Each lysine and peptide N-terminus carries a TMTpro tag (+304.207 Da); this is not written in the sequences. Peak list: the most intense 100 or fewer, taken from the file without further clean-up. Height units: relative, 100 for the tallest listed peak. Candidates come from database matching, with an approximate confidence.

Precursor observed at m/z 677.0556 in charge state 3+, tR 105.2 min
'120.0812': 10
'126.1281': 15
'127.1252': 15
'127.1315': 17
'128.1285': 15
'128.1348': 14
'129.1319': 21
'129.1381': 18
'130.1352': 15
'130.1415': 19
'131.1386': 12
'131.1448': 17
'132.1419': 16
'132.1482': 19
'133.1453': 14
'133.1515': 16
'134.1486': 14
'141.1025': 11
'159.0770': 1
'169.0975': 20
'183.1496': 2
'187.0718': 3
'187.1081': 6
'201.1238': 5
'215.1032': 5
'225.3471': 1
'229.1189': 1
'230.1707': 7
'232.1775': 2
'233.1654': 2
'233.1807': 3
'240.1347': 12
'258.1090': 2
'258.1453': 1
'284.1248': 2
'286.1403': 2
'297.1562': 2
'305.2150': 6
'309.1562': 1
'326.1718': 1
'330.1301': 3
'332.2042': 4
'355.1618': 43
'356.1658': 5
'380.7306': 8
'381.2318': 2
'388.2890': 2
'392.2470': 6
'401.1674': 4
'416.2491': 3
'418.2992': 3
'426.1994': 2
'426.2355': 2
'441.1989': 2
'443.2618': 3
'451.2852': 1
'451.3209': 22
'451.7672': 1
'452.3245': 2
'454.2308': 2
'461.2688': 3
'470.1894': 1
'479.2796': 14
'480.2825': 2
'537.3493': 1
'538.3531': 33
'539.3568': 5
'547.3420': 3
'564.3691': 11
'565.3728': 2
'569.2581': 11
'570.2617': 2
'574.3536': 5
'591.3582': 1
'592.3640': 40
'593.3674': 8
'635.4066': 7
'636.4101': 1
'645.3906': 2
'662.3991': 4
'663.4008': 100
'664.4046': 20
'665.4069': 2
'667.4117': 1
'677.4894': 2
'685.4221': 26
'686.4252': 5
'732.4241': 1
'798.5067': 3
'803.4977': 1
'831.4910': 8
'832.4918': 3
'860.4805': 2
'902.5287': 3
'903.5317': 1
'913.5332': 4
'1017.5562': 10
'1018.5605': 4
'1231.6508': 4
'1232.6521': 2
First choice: SSLAPAADVDIFSK
Posterior probability: 0.99
Modifications: only the fixed ones; Formula: C79[13C]14H151N17[15N]4O28; Monoisotopic mass: 2028.1389 Da; Precursor error: +3.0 ppm; Neutral mass: 2028.145 Da; Residues the ladder does not order: P5-A6
Labelled peaks: 451.3209 [y1], 538.3531 [y2], 685.4221 [y3], 798.5067 [y4], 913.5332 [y5], 392.2470 [b1], 479.2796 [b2], 592.3640 [b3], 663.4008 [b4], 831.4910 [b6], 902.5287 [b7], 1017.5562 [b8], 1231.6508 [b10], 667.4117 [y3-H2O], 461.2688 [b2-H2O], 574.3536 [b3-H2O], 645.3906 [b4-H2O], 451.2852 [a2], 564.3691 [a3], 635.4066 [a4], 803.4977 [a6], 141.1025 [internal-AP-CO], 159.0770 [internal-AD-CO], 169.0975 [internal-AP], 187.0718 [internal-AD], 187.1081 [internal-DV-CO], 201.1238 [internal-SL], 215.1032 [internal-DV], 229.1189 [internal-DI], 240.1347 [internal-APA], 258.1090 [internal-AAD], 286.1403 [internal-ADV], 330.1301 [internal-DVD], 355.1618 [internal-PAAD], 401.1674 [internal-ADVD], 454.2308 [internal-PAADV], 569.2581 [internal-PAADVD], 120.0812 [imm(F)], 305.2150 [intact tag], 126.1281 [reporter], 127.1252 [reporter], 127.1315 [reporter], 128.1285 [reporter], 128.1348 [reporter], 129.1319 [reporter], 129.1381 [reporter], 130.1352 [reporter], 130.1415 [reporter], 131.1386 [reporter], 131.1448 [reporter], 132.1419 [reporter], 132.1482 [reporter], 133.1453 [reporter], 133.1515 [reporter], 134.1486 [reporter], 356.1658 [internal-PAAD iso1], 452.3245 [y1 iso1], 480.2825 [b2 iso1], 539.3568 [y2 iso1], 565.3728 [a3 iso1], 570.2617 [internal-PAADVD iso1], 593.3674 [b3 iso1], 636.4101 [a4 iso1], 664.4046 [b4 iso1], 665.4069 [b4 iso2], 686.4252 [y3 iso1], 832.4918 [b6 iso1], 903.5317 [b7 iso1], 1018.5605 [b8 iso1], 1232.6521 [b10 iso1]

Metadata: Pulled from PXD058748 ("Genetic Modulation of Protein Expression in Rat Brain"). This sample is of Rattus norvegicus origin. Sample details: material: whole brain. Digestion was done with trypsin. The fragmentation method was HCD, and the measurements were made on Orbitrap Fusion.